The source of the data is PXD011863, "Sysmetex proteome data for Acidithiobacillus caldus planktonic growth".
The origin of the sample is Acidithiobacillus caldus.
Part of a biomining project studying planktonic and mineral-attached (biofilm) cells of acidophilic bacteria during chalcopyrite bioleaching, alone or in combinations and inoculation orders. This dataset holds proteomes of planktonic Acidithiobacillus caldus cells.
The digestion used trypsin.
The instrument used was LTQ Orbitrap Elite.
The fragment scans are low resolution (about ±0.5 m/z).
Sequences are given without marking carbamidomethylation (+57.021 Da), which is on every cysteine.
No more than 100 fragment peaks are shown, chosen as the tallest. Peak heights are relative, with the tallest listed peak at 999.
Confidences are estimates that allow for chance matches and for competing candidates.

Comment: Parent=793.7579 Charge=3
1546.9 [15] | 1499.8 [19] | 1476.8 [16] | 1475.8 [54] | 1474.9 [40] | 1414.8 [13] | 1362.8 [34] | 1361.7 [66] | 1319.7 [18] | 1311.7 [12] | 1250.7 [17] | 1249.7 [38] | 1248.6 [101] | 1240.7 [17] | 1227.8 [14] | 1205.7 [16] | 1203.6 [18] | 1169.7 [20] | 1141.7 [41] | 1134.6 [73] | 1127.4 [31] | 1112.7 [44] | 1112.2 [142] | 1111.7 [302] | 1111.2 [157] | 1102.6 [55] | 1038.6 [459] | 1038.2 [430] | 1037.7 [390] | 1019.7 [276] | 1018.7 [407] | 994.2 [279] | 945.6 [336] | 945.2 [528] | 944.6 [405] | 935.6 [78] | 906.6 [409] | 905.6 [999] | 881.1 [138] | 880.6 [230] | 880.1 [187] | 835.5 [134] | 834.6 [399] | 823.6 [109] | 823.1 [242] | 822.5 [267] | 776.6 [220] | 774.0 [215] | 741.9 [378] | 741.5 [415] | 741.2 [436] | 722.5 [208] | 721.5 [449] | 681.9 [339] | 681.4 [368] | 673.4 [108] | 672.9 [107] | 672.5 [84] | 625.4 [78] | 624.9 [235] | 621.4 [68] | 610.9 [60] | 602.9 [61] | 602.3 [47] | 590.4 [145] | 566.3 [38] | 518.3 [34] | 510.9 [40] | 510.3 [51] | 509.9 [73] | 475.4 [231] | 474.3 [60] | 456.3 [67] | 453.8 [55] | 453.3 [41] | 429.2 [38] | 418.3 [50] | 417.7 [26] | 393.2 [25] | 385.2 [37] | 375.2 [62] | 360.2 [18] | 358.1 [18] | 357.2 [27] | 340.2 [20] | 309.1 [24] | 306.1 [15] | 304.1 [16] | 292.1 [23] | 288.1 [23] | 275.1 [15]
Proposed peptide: ASFSVEDLRENLLALMDSLKK, 0.99
Modified residues: none | Molecular formula: C104H175N27O34S | Calculated mass: 2378.2515 Da | Precursor mass error: +0.1 ppm | Intensity explained: 54% | Cleavages seen: 14 of 20 | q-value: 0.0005 | Neutral mass: 2378.252 Da
Interpreted peaks: 475.4 is y4; 590.4 is y5; 721.5 is y6; 834.6 is y7; 905.6 is y8; 1018.7 is y9; 509.9 is y9 2+; 822.5 is y14 2+; 880.1 is y15 2+; 944.6 is y16 2+; 994.2 is y17 2+; 1037.7 is y18 2+; 1111.2 is y19 2+; 741.2 is y19 3+; 393.2 is b4; 621.4 is b6; 1134.6 is b10; 1248.6 is b11; 624.9 is b11 2+; 1361.7 is b12; 681.4 is b12 2+; 1474.9 is b13; 935.6 is y16-H2O 2+; 375.2 is b4-H2O; 474.3 is b5-H2O; 672.5 is b12-H2O 2+; 722.5 is y6 M+1; 835.5 is y7 M+1; 906.6 is y8 M+1; 1019.7 is y9 M+1; 1249.7 is b11 M+1; 1362.8 is b12 M+1